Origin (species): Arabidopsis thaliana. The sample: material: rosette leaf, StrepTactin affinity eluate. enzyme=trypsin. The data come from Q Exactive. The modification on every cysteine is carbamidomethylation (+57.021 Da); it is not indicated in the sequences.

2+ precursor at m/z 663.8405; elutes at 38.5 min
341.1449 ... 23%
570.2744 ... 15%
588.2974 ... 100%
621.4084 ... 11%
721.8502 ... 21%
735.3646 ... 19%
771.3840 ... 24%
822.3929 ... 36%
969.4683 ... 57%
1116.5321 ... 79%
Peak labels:
y(5) 588.2974
y(9) 1116.5321
y(8) 969.4683
y(7) 822.3929
PQD internal 341.1449
y(6) 735.3646
What it could be:
1. PLFFSFPQDTK | 99%
Mods: none
Chemical formula: C65H91N13O17
Observed mass: 1325.666 Da